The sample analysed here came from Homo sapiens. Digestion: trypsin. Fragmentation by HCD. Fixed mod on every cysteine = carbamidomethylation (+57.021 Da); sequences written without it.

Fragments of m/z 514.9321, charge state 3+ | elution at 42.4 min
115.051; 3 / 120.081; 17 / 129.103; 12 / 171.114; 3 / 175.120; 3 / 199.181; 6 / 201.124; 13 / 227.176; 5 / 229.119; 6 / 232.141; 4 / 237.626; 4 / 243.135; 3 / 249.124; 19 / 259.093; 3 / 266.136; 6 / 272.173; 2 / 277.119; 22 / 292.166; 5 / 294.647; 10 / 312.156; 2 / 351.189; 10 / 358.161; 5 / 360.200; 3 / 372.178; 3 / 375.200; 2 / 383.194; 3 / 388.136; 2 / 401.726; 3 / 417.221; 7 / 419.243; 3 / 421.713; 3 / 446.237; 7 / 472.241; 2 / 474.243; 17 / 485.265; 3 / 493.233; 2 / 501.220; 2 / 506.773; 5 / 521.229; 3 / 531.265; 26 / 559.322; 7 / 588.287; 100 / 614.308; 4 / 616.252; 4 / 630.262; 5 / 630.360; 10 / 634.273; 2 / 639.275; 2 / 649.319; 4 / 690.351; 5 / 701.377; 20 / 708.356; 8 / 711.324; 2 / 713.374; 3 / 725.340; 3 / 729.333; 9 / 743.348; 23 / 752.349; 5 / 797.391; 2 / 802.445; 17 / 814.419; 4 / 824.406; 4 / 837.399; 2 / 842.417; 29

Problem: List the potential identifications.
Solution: ILEEEEVLGGGGQGR [99%]

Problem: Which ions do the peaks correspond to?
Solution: 115.051 [internal GG], 171.114 [internal LG], 175.120 [y1], 199.181 [a2], 227.176 [b2], 232.141 [y2], 237.626 [y5 2+], 243.135 [internal LE], 259.093 [internal EE], 266.136 [y6 2+], 294.647 [y7 2+], 351.189 [y8 2+], 358.161 [internal EEV], 360.200 [y3], 372.178 [internal LEE], 388.136 [internal EEE], 417.221 [y4], 474.243 [y5], 485.265 [b4], 501.220 [internal LEEE], 531.265 [y6], 588.287 [y7], 614.308 [b5], 701.377 [y8], 725.340 [b6-H2O], 743.348 [b6], 814.419 [a7], 824.406 [b7-H2O], 842.417 [b7]
Probable second peptide in the scan: DITAALAAER [z=2] - 229.119 [b2], 375.200 [y3], 446.237 [y4], 472.241 [b5], 559.322 [y5], 630.360 [y6], 802.445 [y8]